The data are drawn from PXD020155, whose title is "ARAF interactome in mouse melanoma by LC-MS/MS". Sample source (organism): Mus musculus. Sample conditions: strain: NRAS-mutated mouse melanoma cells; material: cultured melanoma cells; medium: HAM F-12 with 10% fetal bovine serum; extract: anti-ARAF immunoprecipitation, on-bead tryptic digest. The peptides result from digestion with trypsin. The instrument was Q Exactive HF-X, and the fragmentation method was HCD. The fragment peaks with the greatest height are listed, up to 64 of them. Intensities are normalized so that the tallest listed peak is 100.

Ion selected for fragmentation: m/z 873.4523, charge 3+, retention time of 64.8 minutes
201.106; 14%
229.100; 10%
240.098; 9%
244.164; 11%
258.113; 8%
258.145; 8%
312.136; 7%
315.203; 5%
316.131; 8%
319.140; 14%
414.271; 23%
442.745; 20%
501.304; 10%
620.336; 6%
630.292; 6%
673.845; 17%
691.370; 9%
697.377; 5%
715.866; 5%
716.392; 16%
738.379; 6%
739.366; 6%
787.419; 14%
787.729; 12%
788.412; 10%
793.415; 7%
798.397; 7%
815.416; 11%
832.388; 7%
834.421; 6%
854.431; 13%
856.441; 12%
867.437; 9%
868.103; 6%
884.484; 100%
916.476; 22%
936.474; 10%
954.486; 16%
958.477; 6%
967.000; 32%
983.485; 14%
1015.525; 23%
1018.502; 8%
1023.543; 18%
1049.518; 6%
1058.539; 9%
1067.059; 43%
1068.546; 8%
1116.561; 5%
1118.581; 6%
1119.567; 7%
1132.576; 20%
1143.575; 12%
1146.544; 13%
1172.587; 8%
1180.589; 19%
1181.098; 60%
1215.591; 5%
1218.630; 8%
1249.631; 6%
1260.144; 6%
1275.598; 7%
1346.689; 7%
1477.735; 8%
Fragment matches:
414.271: y4
501.304: y5
716.392: y7
884.484: y9
442.745: y9(2+)
1015.525: y10
1143.575: y11
967.000: y18(2+)
1023.543: y19(2+)
1067.059: y20(2+)
1132.576: y21(2+)
1181.098: y22(2+)
1260.144: y24(2+)
258.145: b3
738.379: b14(2+)
815.416: y15-NH3(2+)
958.477: y18-NH3(2+)
1058.539: y20-NH3(2+)
1172.587: y22-NH3(2+)
793.415: b15-H2O(2+)
201.106: int PM-CO
229.100: int PM
316.131: int PMS
Peptide call: VGTPMSLTGQRFTVQMPASQSPAVK
Est. probability: 0.99
Modified residues: none
Formula: C113H188N32O35S2
Theoretical neutral mass: 2617.3356 Da
Precursor error: -0.2 ppm
Explained intensity: 55%
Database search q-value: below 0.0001
Neutral mass: 2617.335 Da
Order taken from the database: G2-T3, T8-V14, P17-A18, S19-Q20, P22-K25